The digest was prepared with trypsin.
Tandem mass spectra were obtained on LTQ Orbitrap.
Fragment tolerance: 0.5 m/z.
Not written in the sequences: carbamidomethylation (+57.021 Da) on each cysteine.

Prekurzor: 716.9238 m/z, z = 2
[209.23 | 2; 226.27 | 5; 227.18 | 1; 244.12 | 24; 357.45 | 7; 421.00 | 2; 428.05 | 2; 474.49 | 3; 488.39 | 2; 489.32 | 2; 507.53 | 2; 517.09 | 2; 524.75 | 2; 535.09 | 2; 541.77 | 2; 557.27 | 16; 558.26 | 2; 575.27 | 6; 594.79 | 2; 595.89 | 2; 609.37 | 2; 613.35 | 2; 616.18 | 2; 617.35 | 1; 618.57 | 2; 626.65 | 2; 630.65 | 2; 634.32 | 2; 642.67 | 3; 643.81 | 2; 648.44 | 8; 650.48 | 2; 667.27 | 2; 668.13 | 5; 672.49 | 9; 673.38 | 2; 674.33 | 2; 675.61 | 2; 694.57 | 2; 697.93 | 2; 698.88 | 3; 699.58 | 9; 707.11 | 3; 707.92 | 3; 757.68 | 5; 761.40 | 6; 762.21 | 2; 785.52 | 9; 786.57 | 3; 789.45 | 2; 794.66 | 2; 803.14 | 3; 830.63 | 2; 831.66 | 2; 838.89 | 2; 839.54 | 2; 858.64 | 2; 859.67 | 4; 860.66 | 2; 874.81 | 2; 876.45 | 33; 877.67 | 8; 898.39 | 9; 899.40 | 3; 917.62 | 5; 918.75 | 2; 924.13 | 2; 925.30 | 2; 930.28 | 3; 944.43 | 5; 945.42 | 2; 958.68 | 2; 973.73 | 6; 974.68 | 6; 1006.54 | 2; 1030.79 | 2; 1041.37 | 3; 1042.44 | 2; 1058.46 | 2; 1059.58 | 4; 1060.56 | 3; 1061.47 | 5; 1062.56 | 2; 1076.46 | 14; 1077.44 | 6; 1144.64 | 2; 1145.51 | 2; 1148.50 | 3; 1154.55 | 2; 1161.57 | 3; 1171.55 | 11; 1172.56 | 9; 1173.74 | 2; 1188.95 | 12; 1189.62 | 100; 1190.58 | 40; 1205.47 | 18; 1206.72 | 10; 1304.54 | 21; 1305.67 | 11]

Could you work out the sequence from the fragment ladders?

The precursor ion at m/z 716.9238 carries charge 2+, so its neutral mass is 1431.833 Da.

y series, C-terminal end first, starting from the mass of water plus a proton (19.018):
y2 244.12: +225.10 = a gap, perhaps K/Q + P
y? 557.27: +313.15 = residues left unassigned
y? 672.49: +115.22 = D
y? 785.52: +113.03 = L/I
y? 898.39: +112.87 = L/I
y? 1061.47: +163.08 = Y
y? 1148.50: +87.03 = S
y? 1205.47: +56.97 = G
y? 1304.54: +99.07 = V
The gap from the last y ion to the whole peptide (MH+) is 128.30, which corresponds to K/Q

b ions: N-terminus first, starting mass one proton (1.007):
b? 648.44: +647.43 = residues left unassigned
b? 761.40: +112.96 = L/I
b? 876.45: +115.05 = D
b? 1076.46: +200.01 = a gap, perhaps A + E, or L/I + S, or T + V
b? 1189.62: +113.16 = L/I
Mass difference, last b ion to MH+ minus H2O: 225.21 = a gap, perhaps K/Q + P

From these steps alone: (K/Q)VGSYLLD[gap 200.01]L[gap 225.10]. Any L could be I.

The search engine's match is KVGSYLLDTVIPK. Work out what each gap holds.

TV weighs 200.116, for the gap of 200.01.
PK weighs 225.148, for the gap of 225.10.
Total: 1431.834 Da calculated, 1431.833 Da from the precursor.

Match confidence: 99%
Labelled peaks: y2 +PK (244.12); y5 +TVI (557.27); y6 +D (672.49); y7 +L (785.52); y8 +L (898.39); y9 +Y (1061.47); y10 +S (1148.50); y11 +G (1205.47); y12 +V (1304.54); b6 (648.44); b7 +L (761.40); b8 +D (876.45); b10 +TV (1076.46); b11 +I (1189.62); b10-H2O (1058.46); b10-NH3 (1059.58); b11-H2O (1171.55); p-H2O 2+ (707.92); y5 isotope (558.26); y6 isotope (673.38); b7 isotope (762.21); y7 isotope (786.57); y8 isotope (899.40); b10-NH3 isotope (1060.56); y9 isotope (1062.56); b10 isotope (1077.44); b11 isotope (1190.58); y12 isotope (1305.67)